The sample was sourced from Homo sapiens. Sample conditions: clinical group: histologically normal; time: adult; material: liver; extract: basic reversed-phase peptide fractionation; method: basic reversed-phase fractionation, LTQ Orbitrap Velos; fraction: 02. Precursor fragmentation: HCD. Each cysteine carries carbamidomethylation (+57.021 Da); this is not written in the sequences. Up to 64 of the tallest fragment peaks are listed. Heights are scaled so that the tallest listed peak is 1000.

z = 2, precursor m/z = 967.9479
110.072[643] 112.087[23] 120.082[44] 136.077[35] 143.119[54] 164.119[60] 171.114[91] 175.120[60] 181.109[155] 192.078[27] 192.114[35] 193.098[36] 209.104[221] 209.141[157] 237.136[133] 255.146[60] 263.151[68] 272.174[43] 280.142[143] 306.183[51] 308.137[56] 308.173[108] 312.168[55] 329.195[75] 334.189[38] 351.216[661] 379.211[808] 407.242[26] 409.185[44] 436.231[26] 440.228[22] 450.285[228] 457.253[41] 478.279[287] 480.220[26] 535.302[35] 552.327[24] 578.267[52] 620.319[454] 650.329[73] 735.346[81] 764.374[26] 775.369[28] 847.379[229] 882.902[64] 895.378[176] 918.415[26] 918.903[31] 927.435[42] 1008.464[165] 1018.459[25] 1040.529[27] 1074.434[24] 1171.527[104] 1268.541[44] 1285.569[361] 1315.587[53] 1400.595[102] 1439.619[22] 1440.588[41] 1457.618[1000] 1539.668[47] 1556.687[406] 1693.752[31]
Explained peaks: 175.120 y1 | 272.174 y2 | 329.195 y3 | 457.253 y4 | 620.319 y5 | 735.346 y6 | 895.378 y7 | 1008.464 y8 | 1171.527 y9 | 1285.569 y10 | 1400.595 y11 | 1457.618 y12 | 1556.687 y13 | 1693.752 y14 | 847.379 y14²⁺ | 882.902 y15²⁺ | 918.415 y16²⁺ | 171.114 b2 | 379.211 b4 | 478.279 b5 | 535.302 b6 | 650.329 b7 | 764.374 b8 | 927.435 b9 | 1040.529 b10 | 1315.587 b12 | 255.146 y2-NH3 | 312.168 y3-NH3 | 440.228 y4-NH3 | 1268.541 y10-NH3 | 1439.619 y12-H2O | 1440.588 y12-NH3 | 1539.668 y13-NH3 | 143.119 a2 | 351.216 a4 | 450.285 a5 | 181.109 AH-CO internal | 209.104 AH internal | 209.141 HV-CO internal | 237.136 HV internal | 280.142 AAH internal | 308.173 AHV internal | 409.185 HVGD internal | 110.072 H immonium | 112.087 R-NH3 immonium | 136.077 Y immonium
First choice: VAAHVGDNYLCDYQGPR, almost certain, 99%
Molecular formula: C83H123N25O27S
Monoisotopic mass: 1933.8741 Da
Protein: Haloacid dehalogenase-like hydrolase domain-containing protein 3 (HDHD3, Q9BSH5)
Position in protein: 186-202
Organism: Homo sapiens
Neutral mass: 1933.881 Da
Order not fixed by the main ion series: none